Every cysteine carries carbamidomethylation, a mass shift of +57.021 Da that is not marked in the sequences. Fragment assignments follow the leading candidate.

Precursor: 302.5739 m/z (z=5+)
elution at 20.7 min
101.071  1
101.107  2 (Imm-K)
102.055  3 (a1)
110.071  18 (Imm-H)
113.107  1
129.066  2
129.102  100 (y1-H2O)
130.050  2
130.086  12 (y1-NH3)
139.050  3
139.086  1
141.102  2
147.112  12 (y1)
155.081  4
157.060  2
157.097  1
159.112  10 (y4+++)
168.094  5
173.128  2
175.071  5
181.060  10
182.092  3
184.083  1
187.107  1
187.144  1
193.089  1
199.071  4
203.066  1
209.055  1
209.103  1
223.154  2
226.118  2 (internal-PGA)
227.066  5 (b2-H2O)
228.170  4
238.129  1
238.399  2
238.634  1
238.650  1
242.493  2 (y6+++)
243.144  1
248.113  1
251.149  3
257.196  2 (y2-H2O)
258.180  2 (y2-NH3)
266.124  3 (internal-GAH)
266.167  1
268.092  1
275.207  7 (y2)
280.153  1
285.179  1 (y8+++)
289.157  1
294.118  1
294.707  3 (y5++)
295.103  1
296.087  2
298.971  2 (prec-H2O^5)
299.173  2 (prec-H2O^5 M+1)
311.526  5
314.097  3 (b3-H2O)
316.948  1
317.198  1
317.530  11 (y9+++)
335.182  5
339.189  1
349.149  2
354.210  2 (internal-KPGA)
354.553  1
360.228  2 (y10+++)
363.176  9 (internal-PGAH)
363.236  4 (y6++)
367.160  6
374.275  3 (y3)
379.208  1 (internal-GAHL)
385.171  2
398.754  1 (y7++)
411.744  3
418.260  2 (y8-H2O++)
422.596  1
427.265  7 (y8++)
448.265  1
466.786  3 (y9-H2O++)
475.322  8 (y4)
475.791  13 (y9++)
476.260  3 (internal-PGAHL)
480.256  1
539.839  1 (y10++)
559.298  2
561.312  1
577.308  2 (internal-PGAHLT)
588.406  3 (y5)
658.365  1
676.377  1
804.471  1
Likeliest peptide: EDSVKPGAHLTVKK (secure)
Monoisotopic mass: 1507.8358 Da
Measured neutral mass: 1507.833 Da
Order not shown by the fragments: E1-V4

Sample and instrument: Organism: Homo sapiens. Experimental condition: method: strong cation exchange fractionation; extract: strong cation exchange peptide fraction; fraction: SCX fraction X. The protease used was trypsin. Precursors were fragmented using HCD.